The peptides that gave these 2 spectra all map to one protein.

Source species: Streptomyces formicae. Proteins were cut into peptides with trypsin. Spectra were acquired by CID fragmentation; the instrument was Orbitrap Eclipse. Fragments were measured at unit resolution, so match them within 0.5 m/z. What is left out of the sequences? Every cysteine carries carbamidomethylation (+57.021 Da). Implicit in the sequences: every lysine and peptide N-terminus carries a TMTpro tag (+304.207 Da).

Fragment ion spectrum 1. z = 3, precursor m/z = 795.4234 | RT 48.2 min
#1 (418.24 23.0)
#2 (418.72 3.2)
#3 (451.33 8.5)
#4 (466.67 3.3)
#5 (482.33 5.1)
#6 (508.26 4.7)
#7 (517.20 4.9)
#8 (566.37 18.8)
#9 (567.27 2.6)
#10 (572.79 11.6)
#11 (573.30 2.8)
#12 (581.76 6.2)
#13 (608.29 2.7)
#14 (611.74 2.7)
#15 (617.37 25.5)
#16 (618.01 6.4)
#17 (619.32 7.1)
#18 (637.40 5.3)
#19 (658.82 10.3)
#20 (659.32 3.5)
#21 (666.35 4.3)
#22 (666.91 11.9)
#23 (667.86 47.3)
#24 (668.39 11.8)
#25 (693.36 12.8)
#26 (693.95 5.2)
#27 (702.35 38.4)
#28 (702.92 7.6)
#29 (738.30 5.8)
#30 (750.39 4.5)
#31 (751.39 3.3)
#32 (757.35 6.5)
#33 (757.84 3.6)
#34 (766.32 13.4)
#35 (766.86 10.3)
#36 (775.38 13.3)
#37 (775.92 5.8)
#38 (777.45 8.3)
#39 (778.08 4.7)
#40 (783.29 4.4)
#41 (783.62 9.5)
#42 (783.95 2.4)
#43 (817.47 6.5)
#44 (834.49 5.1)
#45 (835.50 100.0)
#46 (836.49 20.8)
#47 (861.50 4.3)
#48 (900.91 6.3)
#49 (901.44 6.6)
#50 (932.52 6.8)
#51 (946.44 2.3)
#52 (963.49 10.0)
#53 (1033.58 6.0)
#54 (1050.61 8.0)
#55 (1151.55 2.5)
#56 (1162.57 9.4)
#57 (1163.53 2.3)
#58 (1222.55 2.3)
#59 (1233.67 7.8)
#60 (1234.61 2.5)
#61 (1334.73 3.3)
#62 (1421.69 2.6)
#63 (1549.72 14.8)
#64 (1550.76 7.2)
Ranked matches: {"AGSVGGQATEATSQPTADK": 0.99}
Fragment assignments:
451.33 → y1 +K
566.37 → y2 +D
637.40 → y3 +A
738.30 → y4 +T
835.50 → y5 +P
418.24 → y5++
963.49 → y6 +Q
482.33 → y6++
1050.61 → y7 +S
1151.55 → y8 +T
1222.55 → y9 +A
861.50 → b7
932.52 → b8 +A
1162.57 → b10 +TE
581.76 → b10++
1233.67 → b11 +A
617.37 → b11++
1334.73 → b12 +T
667.86 → b12++
1421.69 → b13 +S
1549.72 → b14 +Q
775.38 → b14++
508.26 → b9-H2O++
572.79 → b10-H2O++
608.29 → b11-H2O++
658.82 → b12-H2O++
702.35 → b13-H2O++
766.32 → b14-H2O++
567.27 → y2 13C
836.49 → y5 13C
1163.53 → b10 13C
1234.61 → b11 13C
1550.76 → b14 13C

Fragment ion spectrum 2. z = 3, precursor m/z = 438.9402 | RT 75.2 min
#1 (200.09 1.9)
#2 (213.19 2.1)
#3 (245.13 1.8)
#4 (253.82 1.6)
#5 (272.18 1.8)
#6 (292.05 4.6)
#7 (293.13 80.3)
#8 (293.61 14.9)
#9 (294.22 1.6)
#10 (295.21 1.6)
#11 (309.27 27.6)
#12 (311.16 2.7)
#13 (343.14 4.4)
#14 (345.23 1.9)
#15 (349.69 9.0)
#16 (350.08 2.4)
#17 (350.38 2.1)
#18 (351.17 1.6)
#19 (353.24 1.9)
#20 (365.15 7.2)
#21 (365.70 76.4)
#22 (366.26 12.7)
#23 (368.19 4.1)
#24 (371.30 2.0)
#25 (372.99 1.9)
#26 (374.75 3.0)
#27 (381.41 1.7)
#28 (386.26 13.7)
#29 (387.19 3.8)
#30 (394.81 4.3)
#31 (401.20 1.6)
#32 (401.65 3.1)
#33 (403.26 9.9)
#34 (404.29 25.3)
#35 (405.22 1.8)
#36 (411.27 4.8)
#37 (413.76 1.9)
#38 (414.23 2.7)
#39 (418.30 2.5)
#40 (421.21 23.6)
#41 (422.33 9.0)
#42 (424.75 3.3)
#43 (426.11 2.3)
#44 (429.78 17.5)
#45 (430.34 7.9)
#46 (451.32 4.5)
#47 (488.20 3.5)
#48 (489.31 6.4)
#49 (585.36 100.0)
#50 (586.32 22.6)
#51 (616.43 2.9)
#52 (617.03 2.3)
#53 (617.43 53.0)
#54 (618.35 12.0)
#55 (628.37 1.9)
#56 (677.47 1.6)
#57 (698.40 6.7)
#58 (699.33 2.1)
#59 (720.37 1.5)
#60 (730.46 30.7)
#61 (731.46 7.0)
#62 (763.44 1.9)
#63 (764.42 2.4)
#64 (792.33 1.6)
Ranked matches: {"LAQLPDVVR": 0.99}
Fragment assignments:
488.20 → y4
585.36 → y5 +P
293.13 → y5++
698.40 → y6 +L
349.69 → y6++
418.30 → b1 +L
489.31 → b2 +A
617.43 → b3 +Q
309.27 → b3++
730.46 → b4 +L
365.70 → b4++
586.32 → y5 13C
618.35 → b3 13C
699.33 → y6 13C
731.46 → b4 13C

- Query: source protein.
  Putative exporter (KY5_4497, A0A291QDI9).

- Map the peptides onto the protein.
  AGSVGGQATEATSQPTADK (447-465), LAQLPDVVR (466-474).

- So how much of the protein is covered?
  A total of 28 of 541 residues (5%).